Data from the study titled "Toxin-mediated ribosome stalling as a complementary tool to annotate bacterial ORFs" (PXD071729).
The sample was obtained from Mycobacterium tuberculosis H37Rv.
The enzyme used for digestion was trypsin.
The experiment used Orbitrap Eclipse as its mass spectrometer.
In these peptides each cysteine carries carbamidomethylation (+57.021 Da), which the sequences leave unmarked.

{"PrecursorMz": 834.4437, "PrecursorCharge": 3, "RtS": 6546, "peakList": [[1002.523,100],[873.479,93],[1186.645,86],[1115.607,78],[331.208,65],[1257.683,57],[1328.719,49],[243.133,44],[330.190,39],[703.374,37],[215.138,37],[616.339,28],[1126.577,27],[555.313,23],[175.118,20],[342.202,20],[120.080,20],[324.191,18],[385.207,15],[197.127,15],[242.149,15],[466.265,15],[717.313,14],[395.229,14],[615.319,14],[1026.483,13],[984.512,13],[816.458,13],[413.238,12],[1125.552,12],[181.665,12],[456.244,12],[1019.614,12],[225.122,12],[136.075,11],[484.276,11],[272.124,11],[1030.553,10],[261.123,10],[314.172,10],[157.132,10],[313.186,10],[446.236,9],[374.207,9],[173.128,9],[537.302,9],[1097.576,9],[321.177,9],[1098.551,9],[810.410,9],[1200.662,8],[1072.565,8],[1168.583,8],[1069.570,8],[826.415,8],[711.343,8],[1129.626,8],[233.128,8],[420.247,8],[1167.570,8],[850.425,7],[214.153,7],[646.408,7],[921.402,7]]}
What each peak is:
ion	m/z
y3	321.177
y4	420.247
y6	646.408
y9	1019.614
b9	1026.483
b10	1125.552
a2	173.128
Imm-Y	136.075
Peptide candidates:
- VTDPERQEAVLEDPYILLVSSK 80%
Precursor neutral mass: 2500.309 Da